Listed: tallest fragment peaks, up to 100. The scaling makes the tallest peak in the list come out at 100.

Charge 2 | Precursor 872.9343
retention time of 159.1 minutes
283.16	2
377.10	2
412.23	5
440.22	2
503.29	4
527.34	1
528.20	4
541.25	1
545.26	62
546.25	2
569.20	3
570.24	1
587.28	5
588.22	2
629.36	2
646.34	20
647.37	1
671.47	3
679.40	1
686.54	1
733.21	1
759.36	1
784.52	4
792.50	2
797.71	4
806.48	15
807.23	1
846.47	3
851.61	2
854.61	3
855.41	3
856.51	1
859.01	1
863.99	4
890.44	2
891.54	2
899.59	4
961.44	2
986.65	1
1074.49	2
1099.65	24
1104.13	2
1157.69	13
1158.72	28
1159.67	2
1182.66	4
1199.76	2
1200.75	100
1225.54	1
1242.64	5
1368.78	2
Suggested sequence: (tmt)-C(cam)IPALDSLTPANED
Estimated probability: 0.99
Modified residues: a TMT 6/10/11-plex tag on the N-terminus and carbamidomethylation on C1; Cleavages seen: 7 of 13; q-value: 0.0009; Cleavage: one end was not made by the enzyme; Residues whose order the peaks leave open: C1-I2, P3-A4, S7-L8, P10-A11, N12-D14
Peak labels: y3 at 377.10 | b2 at 503.29 | y5-NH3 at 528.20 | y5 at 545.26 | y5 iso1 at 546.25 | y6 at 646.34 | y6 iso1 at 647.37 | b4 at 671.47 | b5 at 784.52 | y8 at 846.47 | parent-H2O++ at 863.99 | b6 at 899.59 | y10 at 1074.49 | b8 at 1099.65 | b9-H2O at 1182.66 | b9 at 1200.75 | y12 at 1242.64 | b11 at 1368.78

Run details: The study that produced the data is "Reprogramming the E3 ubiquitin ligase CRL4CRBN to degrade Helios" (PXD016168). Sample origin: Homo sapiens. Experimental condition: run type: fraction series; strain: Jurkat; material: cells; health: T-cell acute lymphoblastic leukemia cell line; time: 4 hours; tmt channels: vehicle (DMSO) x3, ALV1 1 µM, ALV2 1 µM; fraction: 22. Digestion: trypsin. Tandem mass spectra were obtained on Orbitrap Fusion Lumos by means of CID fragmentation. MS2 resolution: low (0.5 m/z tolerance).